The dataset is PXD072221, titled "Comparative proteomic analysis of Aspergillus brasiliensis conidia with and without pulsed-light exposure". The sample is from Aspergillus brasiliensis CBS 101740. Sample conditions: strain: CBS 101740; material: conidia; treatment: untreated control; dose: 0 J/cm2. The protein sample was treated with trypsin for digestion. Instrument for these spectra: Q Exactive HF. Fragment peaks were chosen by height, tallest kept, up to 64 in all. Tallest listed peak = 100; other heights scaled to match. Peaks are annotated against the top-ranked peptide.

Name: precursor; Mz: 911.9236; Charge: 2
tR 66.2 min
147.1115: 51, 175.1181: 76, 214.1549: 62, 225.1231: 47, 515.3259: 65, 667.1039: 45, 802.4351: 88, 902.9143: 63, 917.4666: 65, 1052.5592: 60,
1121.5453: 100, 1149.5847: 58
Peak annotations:
175.1181 y1+ +R
515.3259 y4+ +ILN
802.4351 y7+ +ATD
917.4666 y8+ +D
1121.5453 y10+ +GF
225.1231 b2-NH3+
214.1549 a2+
902.9143 prec-H2O++
Shortlist: {"QLC[+57.0215]DNAGFDATDILNR": "90%"}
Modified residues: carbamidomethylation on C3
Calculated monoisotopic mass: 1821.8316 Da
Mass error: +0.6 ppm
Matched intensity: 73%
Source protein: T-complex protein 1 subunit eta (ASPBRDRAFT_44947, A0A1L9UGA7)
Location: 456-471
Organism: Aspergillus brasiliensis
Measured neutral mass: 1821.833 Da
Stretches of unproven order: Q1-A6, G7-F8, A10-D12, I13-N15